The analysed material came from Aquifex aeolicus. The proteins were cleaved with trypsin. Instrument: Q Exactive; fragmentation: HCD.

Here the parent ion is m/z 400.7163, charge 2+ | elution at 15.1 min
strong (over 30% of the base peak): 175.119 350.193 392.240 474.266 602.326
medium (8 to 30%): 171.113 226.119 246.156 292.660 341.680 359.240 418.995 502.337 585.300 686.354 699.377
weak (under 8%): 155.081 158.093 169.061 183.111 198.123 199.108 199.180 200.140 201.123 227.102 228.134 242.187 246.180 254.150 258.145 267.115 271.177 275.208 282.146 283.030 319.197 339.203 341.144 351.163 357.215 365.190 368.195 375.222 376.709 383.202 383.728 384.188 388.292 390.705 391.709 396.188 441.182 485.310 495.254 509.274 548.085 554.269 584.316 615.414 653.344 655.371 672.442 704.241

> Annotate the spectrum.
350.193  y6++
602.326  y5
175.119  y1
474.266  y4
699.377  y6
359.240  y3
171.113  a2
341.680  y6-NH3++
585.300  y5-NH3
226.119  int PQ
292.660  y5-H2O++
246.156  y2
199.108  b2
158.093  y1-NH3
391.709  prec-H2O++
198.123  int PQ-CO
341.144  int PQD
584.316  y5-H2O

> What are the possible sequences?
TPQDIAR (near certain, 99%)

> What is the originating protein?
Endonuclease III (mutY3, O66786), residues 78 to 84.

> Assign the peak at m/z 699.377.
The annotation at m/z 699.377 is y6, which stands for the last 6 residues (PQDIAR), charge 1+.